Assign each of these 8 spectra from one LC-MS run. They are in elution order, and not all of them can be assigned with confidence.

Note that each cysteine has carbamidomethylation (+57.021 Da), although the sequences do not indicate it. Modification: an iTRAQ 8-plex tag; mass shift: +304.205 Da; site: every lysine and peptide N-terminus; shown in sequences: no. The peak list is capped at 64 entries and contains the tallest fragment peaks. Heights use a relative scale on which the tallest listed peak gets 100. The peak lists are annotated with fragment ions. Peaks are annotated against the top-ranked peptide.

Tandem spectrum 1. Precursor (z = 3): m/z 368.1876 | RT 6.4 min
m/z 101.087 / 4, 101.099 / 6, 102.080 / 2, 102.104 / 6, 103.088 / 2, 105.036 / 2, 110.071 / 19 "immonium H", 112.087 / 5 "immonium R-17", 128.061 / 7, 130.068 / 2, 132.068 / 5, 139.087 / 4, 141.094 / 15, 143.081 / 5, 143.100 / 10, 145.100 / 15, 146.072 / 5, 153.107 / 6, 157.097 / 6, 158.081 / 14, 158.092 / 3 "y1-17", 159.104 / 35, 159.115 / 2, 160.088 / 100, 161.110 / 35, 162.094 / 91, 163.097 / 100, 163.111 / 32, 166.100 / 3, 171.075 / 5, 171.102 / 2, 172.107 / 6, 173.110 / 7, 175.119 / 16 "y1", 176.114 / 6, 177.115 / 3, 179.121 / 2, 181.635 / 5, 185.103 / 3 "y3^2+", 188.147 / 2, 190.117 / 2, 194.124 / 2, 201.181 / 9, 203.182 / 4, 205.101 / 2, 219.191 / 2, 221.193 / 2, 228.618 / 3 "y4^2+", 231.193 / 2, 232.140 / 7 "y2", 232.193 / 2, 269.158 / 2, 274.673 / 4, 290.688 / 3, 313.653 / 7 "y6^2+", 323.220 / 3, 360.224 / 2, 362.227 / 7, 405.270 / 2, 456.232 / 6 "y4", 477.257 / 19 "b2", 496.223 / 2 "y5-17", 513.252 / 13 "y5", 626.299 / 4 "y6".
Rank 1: GDP[Oxidation]GSHGR 75%

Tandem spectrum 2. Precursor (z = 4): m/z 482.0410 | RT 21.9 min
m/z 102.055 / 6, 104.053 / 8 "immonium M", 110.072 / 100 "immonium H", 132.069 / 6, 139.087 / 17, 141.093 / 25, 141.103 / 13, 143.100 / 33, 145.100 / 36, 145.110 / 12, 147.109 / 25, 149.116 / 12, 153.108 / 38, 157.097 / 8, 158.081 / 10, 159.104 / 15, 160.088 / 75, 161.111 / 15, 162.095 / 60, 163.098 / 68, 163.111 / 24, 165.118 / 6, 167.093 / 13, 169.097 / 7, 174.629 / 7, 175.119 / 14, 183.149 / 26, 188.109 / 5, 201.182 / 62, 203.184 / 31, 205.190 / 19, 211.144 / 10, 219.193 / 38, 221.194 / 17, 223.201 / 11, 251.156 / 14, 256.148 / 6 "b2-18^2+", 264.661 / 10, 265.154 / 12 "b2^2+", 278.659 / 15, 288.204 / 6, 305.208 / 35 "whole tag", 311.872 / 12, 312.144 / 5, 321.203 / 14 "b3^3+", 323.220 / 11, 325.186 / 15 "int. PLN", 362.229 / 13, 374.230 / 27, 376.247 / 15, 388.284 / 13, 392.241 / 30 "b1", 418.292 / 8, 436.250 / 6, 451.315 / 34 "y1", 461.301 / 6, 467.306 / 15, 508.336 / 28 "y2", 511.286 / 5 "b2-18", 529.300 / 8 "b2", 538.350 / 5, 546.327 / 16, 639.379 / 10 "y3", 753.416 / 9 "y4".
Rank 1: SHKPLNMGK selected as M+1 90%; else SHKPLN[Deamidated]MGK 10%
Modified residues: only the fixed ones | Calculated monoisotopic mass: 1923.1492 Da

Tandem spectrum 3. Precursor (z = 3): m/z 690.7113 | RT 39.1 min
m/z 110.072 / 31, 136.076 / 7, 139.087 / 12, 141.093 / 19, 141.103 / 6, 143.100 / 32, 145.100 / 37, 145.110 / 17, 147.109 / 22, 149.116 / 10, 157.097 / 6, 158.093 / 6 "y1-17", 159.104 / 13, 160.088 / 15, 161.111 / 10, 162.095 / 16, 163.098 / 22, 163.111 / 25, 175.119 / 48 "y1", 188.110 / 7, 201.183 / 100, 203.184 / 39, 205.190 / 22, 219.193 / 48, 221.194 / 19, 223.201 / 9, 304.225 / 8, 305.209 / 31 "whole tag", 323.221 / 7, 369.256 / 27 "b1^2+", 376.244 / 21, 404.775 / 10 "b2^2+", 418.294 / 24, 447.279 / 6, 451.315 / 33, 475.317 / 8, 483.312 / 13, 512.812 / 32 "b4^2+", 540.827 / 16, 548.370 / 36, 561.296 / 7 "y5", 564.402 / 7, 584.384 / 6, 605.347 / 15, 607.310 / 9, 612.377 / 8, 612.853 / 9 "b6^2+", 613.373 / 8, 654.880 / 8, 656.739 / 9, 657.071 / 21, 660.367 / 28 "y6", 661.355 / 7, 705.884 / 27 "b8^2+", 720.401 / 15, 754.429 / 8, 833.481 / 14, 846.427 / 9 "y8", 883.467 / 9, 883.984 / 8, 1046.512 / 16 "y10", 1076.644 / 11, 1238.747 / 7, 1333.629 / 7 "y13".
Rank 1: KATDAEADVASLN[Deamidated]R 98%
Modified residues: deamidation on N13 | Calculated monoisotopic mass: 2069.1214 Da

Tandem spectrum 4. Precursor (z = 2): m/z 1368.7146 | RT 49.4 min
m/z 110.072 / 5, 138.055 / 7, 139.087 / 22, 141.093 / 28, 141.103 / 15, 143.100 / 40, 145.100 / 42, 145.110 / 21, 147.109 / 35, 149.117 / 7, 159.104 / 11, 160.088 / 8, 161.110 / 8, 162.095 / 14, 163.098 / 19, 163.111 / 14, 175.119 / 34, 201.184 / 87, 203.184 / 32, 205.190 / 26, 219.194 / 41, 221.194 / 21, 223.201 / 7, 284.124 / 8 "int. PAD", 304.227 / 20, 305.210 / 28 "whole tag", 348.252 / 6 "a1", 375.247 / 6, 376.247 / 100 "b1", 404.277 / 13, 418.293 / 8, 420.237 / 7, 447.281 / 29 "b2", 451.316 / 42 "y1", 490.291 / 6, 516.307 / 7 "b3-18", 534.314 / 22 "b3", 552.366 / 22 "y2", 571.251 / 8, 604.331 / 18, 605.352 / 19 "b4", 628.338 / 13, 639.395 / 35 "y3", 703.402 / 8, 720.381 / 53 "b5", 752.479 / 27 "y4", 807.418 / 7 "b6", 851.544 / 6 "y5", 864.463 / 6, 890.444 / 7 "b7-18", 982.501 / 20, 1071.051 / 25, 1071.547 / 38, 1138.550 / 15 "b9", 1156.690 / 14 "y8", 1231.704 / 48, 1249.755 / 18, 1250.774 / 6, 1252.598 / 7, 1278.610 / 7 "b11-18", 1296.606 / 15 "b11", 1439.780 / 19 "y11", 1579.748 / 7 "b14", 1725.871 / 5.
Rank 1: AASADSTTEGTPADGFTVLSTK selected as M+1 99%
Modified residues: only the fixed ones | Calculated monoisotopic mass: 2734.4122 Da | From protein: Core histone macro-H2A.1 (MACROH2A1, O75367) | Protein's organism: Homo sapiens

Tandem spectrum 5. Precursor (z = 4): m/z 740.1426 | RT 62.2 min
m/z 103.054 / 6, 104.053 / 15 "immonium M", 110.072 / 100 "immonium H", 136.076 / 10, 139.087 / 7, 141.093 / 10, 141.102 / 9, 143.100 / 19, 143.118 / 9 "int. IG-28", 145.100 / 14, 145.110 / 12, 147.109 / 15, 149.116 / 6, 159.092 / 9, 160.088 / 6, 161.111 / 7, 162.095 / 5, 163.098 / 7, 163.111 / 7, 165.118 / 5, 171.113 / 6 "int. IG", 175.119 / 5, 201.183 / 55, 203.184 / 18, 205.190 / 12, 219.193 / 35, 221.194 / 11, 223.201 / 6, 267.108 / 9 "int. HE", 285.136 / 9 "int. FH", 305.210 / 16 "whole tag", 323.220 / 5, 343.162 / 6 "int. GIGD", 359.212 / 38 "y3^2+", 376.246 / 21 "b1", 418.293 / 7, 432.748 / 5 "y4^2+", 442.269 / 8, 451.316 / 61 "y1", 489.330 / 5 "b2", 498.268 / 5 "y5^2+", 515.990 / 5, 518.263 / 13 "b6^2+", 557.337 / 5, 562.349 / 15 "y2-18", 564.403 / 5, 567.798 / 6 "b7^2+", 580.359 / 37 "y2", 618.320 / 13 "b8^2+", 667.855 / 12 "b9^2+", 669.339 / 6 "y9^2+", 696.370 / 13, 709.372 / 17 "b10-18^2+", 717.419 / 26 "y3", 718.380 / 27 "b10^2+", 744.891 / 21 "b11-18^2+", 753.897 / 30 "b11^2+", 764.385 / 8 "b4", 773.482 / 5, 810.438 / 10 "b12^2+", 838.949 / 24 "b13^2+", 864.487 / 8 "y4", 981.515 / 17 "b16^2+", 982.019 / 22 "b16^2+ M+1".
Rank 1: ALCDRDVTVTAIGIGDMFHEK selected as M+1 99%
Modified residues: only the fixed ones | Calculated monoisotopic mass: 2955.5408 Da | From protein: Collagen alpha-2(VI) chain (COL6A2, P12110) | Protein's organism: Homo sapiens

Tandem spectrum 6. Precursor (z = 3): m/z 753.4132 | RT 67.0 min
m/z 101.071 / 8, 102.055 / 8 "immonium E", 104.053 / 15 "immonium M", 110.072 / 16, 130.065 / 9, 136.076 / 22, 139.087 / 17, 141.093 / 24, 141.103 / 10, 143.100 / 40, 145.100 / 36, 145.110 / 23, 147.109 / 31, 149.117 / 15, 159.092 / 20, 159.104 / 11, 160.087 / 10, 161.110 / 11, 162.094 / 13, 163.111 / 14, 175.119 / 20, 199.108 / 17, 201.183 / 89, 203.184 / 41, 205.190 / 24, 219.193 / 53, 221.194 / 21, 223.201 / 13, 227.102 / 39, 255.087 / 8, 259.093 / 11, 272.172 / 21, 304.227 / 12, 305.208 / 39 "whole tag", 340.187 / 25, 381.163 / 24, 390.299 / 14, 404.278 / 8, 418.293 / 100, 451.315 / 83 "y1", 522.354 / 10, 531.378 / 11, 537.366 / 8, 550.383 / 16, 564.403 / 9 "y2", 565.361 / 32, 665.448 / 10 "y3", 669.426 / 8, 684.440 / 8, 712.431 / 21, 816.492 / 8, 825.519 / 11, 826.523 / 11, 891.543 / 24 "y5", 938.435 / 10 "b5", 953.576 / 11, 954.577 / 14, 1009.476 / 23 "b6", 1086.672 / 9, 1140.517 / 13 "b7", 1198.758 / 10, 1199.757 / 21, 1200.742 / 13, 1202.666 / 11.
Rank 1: M[Oxidation]EEVEAMLLPETLK selected as M+1 80%

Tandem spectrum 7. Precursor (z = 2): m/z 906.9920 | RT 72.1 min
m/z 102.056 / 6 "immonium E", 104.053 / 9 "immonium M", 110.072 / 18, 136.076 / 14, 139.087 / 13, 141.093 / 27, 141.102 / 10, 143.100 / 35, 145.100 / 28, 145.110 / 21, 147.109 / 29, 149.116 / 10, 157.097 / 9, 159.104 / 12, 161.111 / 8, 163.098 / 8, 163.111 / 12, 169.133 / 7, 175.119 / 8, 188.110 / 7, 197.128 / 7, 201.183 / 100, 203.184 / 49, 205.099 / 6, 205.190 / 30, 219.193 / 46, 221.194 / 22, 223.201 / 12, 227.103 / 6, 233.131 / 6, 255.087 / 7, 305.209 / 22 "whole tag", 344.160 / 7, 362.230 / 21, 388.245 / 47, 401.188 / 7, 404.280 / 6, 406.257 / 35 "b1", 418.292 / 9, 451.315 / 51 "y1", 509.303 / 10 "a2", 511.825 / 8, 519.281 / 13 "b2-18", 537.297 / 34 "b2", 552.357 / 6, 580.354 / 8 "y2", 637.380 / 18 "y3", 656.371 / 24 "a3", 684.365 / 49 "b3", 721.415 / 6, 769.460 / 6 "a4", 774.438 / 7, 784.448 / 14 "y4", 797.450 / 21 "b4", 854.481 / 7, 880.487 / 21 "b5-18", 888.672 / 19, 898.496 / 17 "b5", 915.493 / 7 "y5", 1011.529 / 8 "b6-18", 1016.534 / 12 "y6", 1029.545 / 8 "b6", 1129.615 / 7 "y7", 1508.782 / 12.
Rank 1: TMFLTMFGEK 99%
Modified residues: only the fixed ones | Calculated monoisotopic mass: 1811.9775 Da | Peptide ends: one end was not made by the enzyme

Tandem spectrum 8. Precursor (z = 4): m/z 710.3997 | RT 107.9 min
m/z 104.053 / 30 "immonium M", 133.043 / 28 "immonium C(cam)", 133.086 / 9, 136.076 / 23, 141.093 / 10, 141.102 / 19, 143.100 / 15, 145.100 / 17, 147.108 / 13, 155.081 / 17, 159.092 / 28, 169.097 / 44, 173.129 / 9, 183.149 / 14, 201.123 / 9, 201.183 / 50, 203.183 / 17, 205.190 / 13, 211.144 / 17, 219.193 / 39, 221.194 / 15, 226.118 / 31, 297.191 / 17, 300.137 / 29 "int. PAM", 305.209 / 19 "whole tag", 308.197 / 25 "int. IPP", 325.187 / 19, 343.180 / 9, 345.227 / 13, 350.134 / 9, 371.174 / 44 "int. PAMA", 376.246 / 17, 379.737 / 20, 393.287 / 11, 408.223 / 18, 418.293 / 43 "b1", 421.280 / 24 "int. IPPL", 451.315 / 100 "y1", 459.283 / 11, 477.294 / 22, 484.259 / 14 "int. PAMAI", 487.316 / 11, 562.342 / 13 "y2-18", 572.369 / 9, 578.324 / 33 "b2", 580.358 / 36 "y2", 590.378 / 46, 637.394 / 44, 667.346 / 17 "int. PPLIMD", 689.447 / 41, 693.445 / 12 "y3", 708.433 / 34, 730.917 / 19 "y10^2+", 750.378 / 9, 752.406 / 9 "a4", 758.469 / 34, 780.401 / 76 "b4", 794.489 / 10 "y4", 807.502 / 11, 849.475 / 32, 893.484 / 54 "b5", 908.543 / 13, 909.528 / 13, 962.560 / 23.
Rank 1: ICMAIPAMAIPPLIMDTLEK selected as M+2 99%
Modified residues: only the fixed ones | Calculated monoisotopic mass: 2835.5596 Da | From protein: Sideroflexin-3 (SFXN3, Q9BWM7) | Protein's organism: Homo sapiens

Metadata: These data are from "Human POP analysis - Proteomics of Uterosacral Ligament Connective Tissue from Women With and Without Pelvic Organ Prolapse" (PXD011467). The sample was sourced from Homo sapiens. Conditions of this sample: material: uterosacral ligament connective tissue. For digestion, trypsin was used. Acquired on Q Exactive.